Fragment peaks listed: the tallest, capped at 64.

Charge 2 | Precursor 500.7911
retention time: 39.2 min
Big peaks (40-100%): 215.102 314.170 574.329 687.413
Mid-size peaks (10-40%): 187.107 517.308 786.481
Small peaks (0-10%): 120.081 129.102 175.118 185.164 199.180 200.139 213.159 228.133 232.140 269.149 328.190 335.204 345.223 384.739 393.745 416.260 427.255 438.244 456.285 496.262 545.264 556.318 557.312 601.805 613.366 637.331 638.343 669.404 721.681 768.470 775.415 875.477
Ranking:
- DVVLGTAIGR | 99%
Elemental formula: C43H77N13O14
Explained intensity: 90%
Bond coverage: 8 of 9
From protein: Cadherin-8 (CDH8, P55286)
Observed mass: 999.568 Da
Order taken from the database: D1-V2
Marked peaks:
y1 175.12
y2 232.14
y3 345.22
y4 416.26
y5 517.31
y6 574.33
y7 687.41
y8 786.48
y8^2 393.75
b2 215.10
b3 314.17
b4 427.26
y6-H2O 556.32
y7-H2O 669.40
y7-H2O^2 335.20
y8-H2O 768.47
y8-H2O^2 384.74
a2 187.11
int(VL-CO) 185.16
int(VL) 213.16

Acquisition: This one is from Homo sapiens. The technique used to fragment the peptides was HCD.